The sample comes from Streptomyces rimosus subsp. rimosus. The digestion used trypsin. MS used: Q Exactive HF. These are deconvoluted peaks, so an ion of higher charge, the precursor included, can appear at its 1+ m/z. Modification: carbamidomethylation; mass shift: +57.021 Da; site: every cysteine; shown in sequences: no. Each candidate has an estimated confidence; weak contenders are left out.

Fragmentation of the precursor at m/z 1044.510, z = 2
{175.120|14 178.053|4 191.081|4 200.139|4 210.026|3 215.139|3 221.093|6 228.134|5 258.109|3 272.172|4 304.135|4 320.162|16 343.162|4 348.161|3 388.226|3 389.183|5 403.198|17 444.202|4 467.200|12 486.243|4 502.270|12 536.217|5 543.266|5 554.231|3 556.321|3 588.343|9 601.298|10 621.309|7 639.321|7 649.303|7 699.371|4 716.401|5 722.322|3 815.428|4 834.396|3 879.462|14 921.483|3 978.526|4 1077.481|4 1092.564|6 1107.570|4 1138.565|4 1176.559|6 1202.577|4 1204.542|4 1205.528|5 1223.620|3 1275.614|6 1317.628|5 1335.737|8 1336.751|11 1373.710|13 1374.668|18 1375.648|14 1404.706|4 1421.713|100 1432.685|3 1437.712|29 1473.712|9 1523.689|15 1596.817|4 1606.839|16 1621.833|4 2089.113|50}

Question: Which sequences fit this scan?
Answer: YGVM[Oxidation]SIPTMNVYQGGEVVK - secure, 99%

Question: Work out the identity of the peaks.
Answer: b(2) (221.093); int. GVM[Oxidation] (304.135); b(3) (320.162); int. GGEV (343.162); int. M[Oxidation]SI (348.161); b(4)-64 (403.198); b(4) (467.200); b(5)-18 (536.217); int. PTMNV (543.266); b(5) (554.231); y(6) (588.343); b(6)-18 (649.303); y(7)-17 (699.371); y(7) (716.401); y(8) (879.462); y(9) (978.526); y(10) (1092.564); y(11) (1223.620); y(13)-17 (1404.706); y(13) (1421.713); y(15) (1621.833)

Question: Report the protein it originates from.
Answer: Thioredoxin (trxA2, A0ABY3Z3H4), residues 70 to 88.

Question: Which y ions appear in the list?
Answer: y6, y7, y8, y9, y10, y11, y13 and y15.

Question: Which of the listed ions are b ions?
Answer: b2, b3, b4 and b5.

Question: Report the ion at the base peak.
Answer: The peak at m/z 1421.713 is y(13): the last 13 residues (PTMNVYQGGEVVK), charge 1+.